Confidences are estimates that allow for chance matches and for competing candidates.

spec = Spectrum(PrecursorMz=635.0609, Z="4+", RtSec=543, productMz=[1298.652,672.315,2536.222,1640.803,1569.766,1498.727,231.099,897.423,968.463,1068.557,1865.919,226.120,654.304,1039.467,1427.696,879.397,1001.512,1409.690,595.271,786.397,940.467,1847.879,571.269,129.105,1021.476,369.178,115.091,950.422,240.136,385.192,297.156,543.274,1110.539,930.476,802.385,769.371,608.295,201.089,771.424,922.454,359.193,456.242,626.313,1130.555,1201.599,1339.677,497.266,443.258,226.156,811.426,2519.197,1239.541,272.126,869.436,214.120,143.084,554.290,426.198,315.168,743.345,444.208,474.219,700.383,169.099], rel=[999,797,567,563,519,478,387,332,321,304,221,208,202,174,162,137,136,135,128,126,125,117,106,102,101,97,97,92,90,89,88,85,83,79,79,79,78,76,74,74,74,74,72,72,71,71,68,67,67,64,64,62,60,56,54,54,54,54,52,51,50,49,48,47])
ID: TPKESEPQAAAEPAEAKEGKEKPD
Probability: 99%
PTMs: none | Precursor mass error: -5.8 ppm | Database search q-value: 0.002 | Residues whose order the peaks leave open: T1-E4, E18-E21, P23-D24
Peak labels: 143.08 (AA internal), 169.10 (PA internal), 201.09 (AE internal), 214.12 (AAA internal), 226.12 (PQ internal), 226.16 (PK internal), 231.10 (y2+), 272.13 (AAE internal), 297.16 (PQA internal), 315.17 (KEG internal), 359.19 (y3+), 369.18 (AAEP internal), 385.19 (b7++), 426.20 (EPQA internal), 443.26 (KEGK internal), 444.21 (EGKE internal), 456.24 (b4+), 474.22 (KESE internal), 497.27 (PAEAK internal), 543.27 (b5+), 571.27 (PKESE internal), 626.31 (PAEAKE internal), 654.30 (b6-H2O+), 672.32 (b6+), 769.37 (b7+), 802.39 (y7+), 869.44 (a8+), 897.42 (b8+), 930.48 (y8+), 940.47 (a9+), 968.46 (b9+), 1001.51 (y9+), 1021.48 (b10-H2O+), 1110.54 (b11+), 1130.56 (y10+), 1201.60 (y11+), 1298.65 (y12+), 1409.69 (y13-H2O+), 1427.70 (y13+), 1498.73 (y14+), 1569.77 (y15+), 1640.80 (y16+), 1847.88 (b18-NH3+), 1865.92 (y18+)

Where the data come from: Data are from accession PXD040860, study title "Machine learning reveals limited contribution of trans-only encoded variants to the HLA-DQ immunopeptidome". The origin of the sample is Homo sapiens. The sample: run type: fraction series; strain: IHW09090; material: HLA-homozygous B lymphoblastoid cells; medium: RPMI with 15% fetal bovine serum and sodium pyruvate; extract: HLA-DQ-bound peptides (SPVL3 antibody affinity eluate); fraction: RP-HPLC fraction 15. The peptides were not produced by a protease digestion step. Measured on TripleTOF 5600.